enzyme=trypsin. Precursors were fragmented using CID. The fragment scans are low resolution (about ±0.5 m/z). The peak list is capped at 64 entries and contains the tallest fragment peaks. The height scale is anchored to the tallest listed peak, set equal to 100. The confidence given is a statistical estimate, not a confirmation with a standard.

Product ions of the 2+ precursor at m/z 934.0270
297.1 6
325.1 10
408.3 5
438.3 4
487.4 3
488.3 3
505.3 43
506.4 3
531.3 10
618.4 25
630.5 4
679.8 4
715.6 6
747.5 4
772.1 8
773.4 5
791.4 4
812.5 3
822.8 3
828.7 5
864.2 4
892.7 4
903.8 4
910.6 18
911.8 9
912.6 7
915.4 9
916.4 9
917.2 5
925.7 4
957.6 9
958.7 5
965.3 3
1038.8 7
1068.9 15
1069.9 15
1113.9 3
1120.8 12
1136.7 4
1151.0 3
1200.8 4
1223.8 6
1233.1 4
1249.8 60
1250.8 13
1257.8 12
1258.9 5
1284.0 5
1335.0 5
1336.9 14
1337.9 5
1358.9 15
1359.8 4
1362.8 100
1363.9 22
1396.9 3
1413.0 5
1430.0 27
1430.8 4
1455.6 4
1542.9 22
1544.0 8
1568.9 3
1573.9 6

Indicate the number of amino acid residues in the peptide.
Number of residues: 17.

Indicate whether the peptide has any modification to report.
Yes, list an acetaldehyde adduct on the N-terminus.

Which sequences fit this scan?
{"(+26)-NAIIATGSRPIEIPNFK": "90%"}

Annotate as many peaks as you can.
y3 +NFK at 408.3, y4 +P at 505.3, y5 +I at 618.4, y6 +E at 747.5, y8 +PI at 957.6, y10 +SR at 1200.8, y11 +G at 1257.8, y12 +T at 1358.9, y13 +A at 1430.0, y13^2 at 715.6, y14 +I at 1542.9, y14^2 at 772.1, y15^2 +I at 828.7, y16^2 +A at 864.2, b3 +(+26)-NAI at 325.1, b4 +I at 438.3, b9 at 910.6, b11 +PI at 1120.8, b12 +E at 1249.8, b13 +I at 1362.8, b15 +PN at 1573.9, y4-H2O at 487.4, b9-H2O at 892.7, y4 iso1 at 506.4, y8 iso1 at 958.7, b12 iso1 at 1250.8, y11 iso1 at 1258.9, y12 iso1 at 1359.8, b13 iso1 at 1363.9, y13 iso1 at 1430.8, y14 iso1 at 1544.0

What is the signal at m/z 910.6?
It is b9 at m/z 910.6: the first 9 residues (NAIIATGSR), charge 1+.

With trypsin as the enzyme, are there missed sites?
Zero.